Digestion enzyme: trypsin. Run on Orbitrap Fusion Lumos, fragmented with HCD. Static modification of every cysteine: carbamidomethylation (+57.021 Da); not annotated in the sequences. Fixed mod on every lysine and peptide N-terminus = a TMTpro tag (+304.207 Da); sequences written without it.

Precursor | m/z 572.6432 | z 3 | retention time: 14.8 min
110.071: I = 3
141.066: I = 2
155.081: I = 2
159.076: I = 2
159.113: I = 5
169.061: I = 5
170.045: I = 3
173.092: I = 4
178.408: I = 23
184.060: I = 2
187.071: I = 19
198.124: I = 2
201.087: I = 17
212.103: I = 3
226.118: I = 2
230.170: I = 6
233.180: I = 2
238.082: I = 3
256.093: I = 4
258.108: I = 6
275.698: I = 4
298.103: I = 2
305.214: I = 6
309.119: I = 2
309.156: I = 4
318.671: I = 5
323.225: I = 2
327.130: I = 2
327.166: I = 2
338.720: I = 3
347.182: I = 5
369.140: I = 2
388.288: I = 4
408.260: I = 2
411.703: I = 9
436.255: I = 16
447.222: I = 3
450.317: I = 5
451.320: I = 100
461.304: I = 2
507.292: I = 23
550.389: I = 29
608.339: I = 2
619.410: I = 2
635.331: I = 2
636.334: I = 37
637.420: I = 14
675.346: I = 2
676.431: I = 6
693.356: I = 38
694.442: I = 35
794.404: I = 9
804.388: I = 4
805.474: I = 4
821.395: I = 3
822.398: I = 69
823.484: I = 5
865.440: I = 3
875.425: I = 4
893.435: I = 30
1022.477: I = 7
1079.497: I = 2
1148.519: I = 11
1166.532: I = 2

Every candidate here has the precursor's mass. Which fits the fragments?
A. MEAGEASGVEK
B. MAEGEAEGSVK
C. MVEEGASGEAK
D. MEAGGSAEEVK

MAEGEAEGSVK, labeled B.

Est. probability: 0.99
Annotation: y1 at 451.320; b5 at 822.398; b4 at 693.356; b3 at 636.334; y4 at 694.442; b6 at 893.435; y2 at 550.389; b2 at 507.292; int(EG) at 187.071; int(AE) at 201.087; b1 at 436.255; y3 at 637.420; b9-H2O at 1148.519; a5 at 794.404; b7 at 1022.477; int(AEG) at 258.108; y4-H2O at 676.431; whole tag at 305.214; y5 at 823.484; int(EG-H2O) at 169.061; y5-H2O at 805.474; int(AE-CO) at 173.092; b6-H2O at 875.425; b5-H2O at 804.388; y2++ at 275.698; y4-H2O++ at 338.720; a6 at 865.440; a3 at 608.339; b8 at 1079.497; int(EG-CO) at 159.076; b4-H2O at 675.346; a1 at 408.260; b9 at 1166.532; y3-H2O at 619.410